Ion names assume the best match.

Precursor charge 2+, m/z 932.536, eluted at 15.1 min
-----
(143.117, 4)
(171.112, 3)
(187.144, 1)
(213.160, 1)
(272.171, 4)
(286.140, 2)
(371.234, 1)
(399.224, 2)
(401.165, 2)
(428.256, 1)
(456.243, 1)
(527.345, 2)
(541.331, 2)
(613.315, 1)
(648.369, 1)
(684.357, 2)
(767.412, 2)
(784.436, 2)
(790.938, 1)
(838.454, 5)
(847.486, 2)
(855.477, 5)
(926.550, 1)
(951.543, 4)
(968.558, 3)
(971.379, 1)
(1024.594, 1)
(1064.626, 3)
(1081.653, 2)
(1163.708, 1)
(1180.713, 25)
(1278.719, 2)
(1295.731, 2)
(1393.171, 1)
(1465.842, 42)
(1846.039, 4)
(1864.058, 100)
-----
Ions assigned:
* 272.171 = y2 +PR
* 527.345 = y4 +VR
* 784.436 = y6 +QE
* 855.477 = y7 +A
* 968.558 = y8 +L
* 1081.653 = y9 +L
* 541.331 = y9²⁺
* 1180.713 = y10 +V
* 1295.731 = y11 +D
* 648.369 = y11²⁺
* 1465.842 = y13 +GL
* 790.938 = y14²⁺ +D
* 847.486 = y15²⁺ +L
* 171.112 = b2 +AV
* 399.224 = b4 +LD
* 456.243 = b5 +G
* 684.357 = b7 +LD
* 767.412 = y6-NH3
* 838.454 = y7-NH3
* 951.543 = y8-NH3
* 1064.626 = y9-NH3
* 1163.708 = y10-NH3
* 1278.719 = y11-NH3
* 143.117 = a2
* 1864.058 = precursor
* 213.160 = int VL
* 286.140 = int LDG
* 401.165 = int DGLD
Best candidate: AVLDGLDVLLAQEVRPR
Confidence in the match: 0.99
Modified residues: none | Chemical formula: C82H142N24O25 | Monoisotopic mass: 1863.0578 Da | Explained intensity: 95% | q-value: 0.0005 | Precursor neutral mass: 1863.057 Da | Residues whose order the peaks leave open: A1-V2, Q12-E13, V14-R15, P16-R17

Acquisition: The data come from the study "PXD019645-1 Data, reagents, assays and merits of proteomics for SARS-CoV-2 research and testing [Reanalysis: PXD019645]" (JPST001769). The proteins had been digested by trypsin. Source instrument: Orbitrap Fusion Lumos.